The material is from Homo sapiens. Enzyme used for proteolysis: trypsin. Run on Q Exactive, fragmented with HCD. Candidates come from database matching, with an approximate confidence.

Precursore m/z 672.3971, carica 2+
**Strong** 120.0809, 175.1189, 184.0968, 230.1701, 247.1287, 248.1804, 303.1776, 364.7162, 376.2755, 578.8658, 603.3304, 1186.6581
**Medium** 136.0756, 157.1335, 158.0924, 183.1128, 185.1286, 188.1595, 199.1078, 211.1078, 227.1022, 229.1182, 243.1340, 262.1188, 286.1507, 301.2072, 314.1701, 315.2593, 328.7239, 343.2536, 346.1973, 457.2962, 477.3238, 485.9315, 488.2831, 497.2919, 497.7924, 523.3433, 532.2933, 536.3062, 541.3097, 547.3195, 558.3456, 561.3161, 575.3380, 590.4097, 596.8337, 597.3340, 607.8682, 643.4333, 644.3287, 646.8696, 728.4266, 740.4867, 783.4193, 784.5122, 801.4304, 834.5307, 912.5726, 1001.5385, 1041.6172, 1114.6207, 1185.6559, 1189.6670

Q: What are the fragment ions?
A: intact tag at 230.1701, y2 at 303.1776, y1 at 175.1189, b3 at 558.3456, y8 at 1001.5385, b5 at 784.5122, y2-NH3 at 286.1507, b7 at 1041.6172, b1 at 343.2536, a1 at 315.2593, b6 at 912.5726, b2 at 457.2962, y1-NH3 at 158.0924

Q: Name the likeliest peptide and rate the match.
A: (tmt)-LNTILQEQR 99%

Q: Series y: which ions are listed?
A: y1, y2 and y8.

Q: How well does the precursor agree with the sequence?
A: The calculated m/z equals 672.3959; accordingly, the error equals +1.9 ppm.

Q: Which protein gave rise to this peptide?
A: E3 ubiquitin-protein ligase TRIM13 (TRIM13, O60858), residues 222 to 230.

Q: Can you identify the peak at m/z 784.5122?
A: For m/z 784.5122, the assignment is b5: the first 5 residues (LNTIL), charge 1+.